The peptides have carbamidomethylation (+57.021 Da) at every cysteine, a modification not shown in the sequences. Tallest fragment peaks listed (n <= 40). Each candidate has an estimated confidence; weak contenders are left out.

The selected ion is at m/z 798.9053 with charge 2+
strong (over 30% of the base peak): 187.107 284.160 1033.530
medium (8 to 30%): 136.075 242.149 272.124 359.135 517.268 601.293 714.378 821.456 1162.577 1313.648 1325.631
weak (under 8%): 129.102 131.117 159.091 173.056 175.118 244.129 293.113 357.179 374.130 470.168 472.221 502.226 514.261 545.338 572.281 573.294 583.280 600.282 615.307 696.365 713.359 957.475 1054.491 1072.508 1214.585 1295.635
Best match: LQDGWLSNGDKVPPA
Reliability: firm, 99%
PTMs: none
Formula: C71H109N19O23
Bonds covered: 7 of 14
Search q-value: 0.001
From protein: Peptidyl-prolyl cis-trans isomerase (At1g26550, A0A178WE75)
Protein positions: 63-77
Protein's organism: Arabidopsis thaliana
Observed mass: 1595.796 Da
Fragment assignments: y3 at 284.160 | y2 at 187.107 | b12 at 1313.648 | int. DGW at 359.135 | b2 at 242.149 | a5 at 572.281 | b12-H2O at 1295.635 | int. DGWL at 472.221 | immonium W at 159.091 | int. DK at 244.129 | b3 at 357.179 | b5 at 600.282 | b11 at 1214.585 | b6 at 713.359 | int. SNGD at 374.130 | int. DG at 173.056

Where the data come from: Source species: Arabidopsis thaliana. Experimental condition: genotype: PRR9:PRR9-GFP transgenic; material: seedlings; treatment: blue light 40 µmol m-2 s-1; time: 5 h blue light from ZT0 (ZT5); medium: MS medium with 3% sucrose; extract: GFP-Trap immunoprecipitation of PRR9-GFP, on-bead trypsin digest. Peptides were produced with trypsin as the protease. Data were collected with HCD fragmentation on Orbitrap Fusion Lumos.